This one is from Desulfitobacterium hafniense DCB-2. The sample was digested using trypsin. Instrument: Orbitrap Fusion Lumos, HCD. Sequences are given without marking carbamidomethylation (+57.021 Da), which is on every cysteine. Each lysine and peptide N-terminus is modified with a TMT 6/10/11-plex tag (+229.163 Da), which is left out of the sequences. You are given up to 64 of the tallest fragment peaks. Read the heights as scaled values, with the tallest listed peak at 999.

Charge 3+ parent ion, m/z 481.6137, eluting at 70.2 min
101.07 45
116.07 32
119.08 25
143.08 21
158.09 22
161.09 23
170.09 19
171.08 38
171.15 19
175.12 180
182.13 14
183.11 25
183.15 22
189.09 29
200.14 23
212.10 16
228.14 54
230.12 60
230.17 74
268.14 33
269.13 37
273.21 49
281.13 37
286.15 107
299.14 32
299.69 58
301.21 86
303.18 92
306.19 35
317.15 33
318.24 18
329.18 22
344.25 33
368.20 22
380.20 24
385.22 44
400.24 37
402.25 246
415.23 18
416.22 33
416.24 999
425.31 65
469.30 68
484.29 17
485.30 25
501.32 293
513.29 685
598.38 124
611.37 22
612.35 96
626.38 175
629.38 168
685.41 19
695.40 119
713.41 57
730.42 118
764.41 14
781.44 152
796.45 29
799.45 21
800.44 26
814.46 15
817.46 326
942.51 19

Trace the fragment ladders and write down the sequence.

The precursor has m/z 481.6137 and charge 3+, which gives a neutral mass of 1441.819 Da.

y ions: C-terminus first, starting mass water plus a proton (19.018):
y1 175.12: +156.10 = R
y2 303.18: +128.06 = Q
y3 402.25: +99.07 = V
y4 501.32: +99.07 = V
y5 629.38: +128.06 = Q
y6 730.42: +101.04 = T
y7 817.46: +87.04 = S
MH+ minus the last y ion: 625.37 = residues not identified by this step

b ladder, read from the N-terminal end, beginning with a proton (1.007):
b1 301.21: +300.20 = A with the terminal +229.16
b2 416.24: +115.03 = D
b3 513.29: +97.05 = P
b4 626.38: +113.09 = L/I
b5 713.41: +87.03 = S
b6 814.46: +101.05 = T
b7 942.51: +128.05 = Q

The match is ADPISTQVVQR (calculated mass 1441.809 Da). Caveat: nothing in these steps tells L from I.

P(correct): 99%
Identified fragments:
101.07	Q immonium
158.09	y1-NH3
161.09	int ST-CO
171.08	int ST-H2O
175.12	y1
189.09	int ST
200.14	int QV-CO
212.10	int TQ-H2O
228.14	int QV
230.12	int TQ
230.17	whole tag
273.21	a1
286.15	y2-NH3
299.14	int STQ-H2O
301.21	b1
303.18	y2
317.15	int STQ
329.18	int TQV
385.22	y3-NH3
402.25	y3
416.22	int STQV
416.24	b2
484.29	y4-NH3
485.30	a3
501.32	y4
513.29	b3
598.38	a4
612.35	y5-NH3
626.38	b4
629.38	y5
685.41	a5
695.40	b5-H2O
713.41	b5
730.42	y6
796.45	b6-H2O
799.45	y7-H2O
800.44	y7-NH3
814.46	b6
817.46	y7
942.51	b7